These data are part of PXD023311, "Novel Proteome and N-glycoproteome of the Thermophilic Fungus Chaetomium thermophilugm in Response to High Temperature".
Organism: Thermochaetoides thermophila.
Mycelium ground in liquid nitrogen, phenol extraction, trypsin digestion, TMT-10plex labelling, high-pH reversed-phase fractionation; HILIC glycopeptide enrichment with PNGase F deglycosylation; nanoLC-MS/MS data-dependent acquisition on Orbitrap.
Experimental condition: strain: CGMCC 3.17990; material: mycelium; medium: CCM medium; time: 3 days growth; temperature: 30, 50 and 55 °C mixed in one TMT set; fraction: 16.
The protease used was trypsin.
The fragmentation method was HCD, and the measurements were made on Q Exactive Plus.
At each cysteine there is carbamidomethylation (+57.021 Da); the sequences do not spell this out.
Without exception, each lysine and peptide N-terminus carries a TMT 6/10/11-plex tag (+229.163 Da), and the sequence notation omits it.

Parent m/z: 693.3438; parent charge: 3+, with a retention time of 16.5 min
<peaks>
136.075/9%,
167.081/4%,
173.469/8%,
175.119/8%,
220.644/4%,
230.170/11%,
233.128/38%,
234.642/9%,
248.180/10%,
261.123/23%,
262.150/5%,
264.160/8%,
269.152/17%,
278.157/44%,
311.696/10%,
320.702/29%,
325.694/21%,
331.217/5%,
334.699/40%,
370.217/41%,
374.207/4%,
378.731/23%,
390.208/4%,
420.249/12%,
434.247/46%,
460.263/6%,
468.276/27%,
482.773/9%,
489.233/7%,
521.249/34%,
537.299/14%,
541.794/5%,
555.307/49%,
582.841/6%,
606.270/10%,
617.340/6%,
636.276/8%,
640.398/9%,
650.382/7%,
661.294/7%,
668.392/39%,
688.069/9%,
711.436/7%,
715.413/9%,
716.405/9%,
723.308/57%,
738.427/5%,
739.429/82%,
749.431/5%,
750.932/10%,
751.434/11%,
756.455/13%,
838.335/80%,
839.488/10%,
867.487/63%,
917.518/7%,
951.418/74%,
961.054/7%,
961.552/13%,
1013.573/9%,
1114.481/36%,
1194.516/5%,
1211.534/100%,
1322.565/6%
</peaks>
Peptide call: THSLAQPYLDSDMQSR
Probability correct: 99%
Alternatives: -
Precursor mass error: -0.3 ppm
Bonds covered: 15 of 15
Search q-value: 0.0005
Protein: L-type lectin-like domain-containing protein (CTHT_0023750, G0S517)
Location: 33-48
Protein's organism: Chaetomium thermophilum
Observed mass: 2077.010 Da
Residues whose order the peaks leave open: none
Annotated peaks: 136.08 = imm Y | 175.12 = y1 | 230.17 = tag ion | 233.13 = int PY-CO | 234.64 = b2^2+ | 261.12 = int PY | 262.15 = y2 | 269.15 = b3-H2O^2+ | 278.16 = b3^2+ | 325.69 = b4-H2O^2+ | 331.22 = b1 | 334.70 = b4^2+ | 370.22 = b5^2+ | 374.21 = int PYL | 390.21 = y3 | 434.25 = b6^2+ | 468.28 = b2 | 482.77 = b7^2+ | 489.23 = int PYLD | 521.25 = y4 | 537.30 = b3-H2O | 555.31 = b3 | 606.27 = y10^2+ | 636.28 = y5 | 640.40 = a4 | 650.38 = b4-H2O | 661.29 = y11-H2O^2+ | 668.39 = b4 | 711.44 = a5 | 723.31 = y6 | 739.43 = b5 | 838.34 = y7 | 839.49 = a6 | 867.49 = b6 | 951.42 = y8 | 1114.48 = y9 | 1194.52 = y10-NH3 | 1211.53 = y10 | 1322.57 = y11-NH3